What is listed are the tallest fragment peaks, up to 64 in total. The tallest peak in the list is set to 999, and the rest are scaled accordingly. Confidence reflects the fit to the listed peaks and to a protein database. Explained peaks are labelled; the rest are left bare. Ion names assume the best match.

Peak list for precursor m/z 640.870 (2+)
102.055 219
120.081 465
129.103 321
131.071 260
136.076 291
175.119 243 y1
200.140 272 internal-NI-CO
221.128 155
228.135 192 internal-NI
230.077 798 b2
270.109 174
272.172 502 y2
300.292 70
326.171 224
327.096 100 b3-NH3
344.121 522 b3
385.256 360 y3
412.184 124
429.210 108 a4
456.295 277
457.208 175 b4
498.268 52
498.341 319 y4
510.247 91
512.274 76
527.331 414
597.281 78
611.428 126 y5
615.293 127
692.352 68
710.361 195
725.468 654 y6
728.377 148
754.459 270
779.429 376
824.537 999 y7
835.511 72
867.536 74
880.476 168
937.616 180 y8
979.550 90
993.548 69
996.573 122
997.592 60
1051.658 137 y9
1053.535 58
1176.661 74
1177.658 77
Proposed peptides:
#1 NDNIVNILLPR	99%
Modified residues: none
Theoretical neutral mass: 1279.7248 Da
Backbone bonds with an ion: 9 of 10
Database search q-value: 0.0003
From protein: Uncharacterized protein (PF3D7_1352400, A0A5K1K907)
Organism: Plasmodium falciparum
Observed mass: 1279.725 Da
Residues whose order the peaks leave open: N1-D2

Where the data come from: Source species: Plasmodium falciparum 3D7. Conditions of this sample: strain: 3D7. Digestion protease: trypsin. The measurements used Q Exactive HF-X as the mass spectrometer and HCD for fragmentation.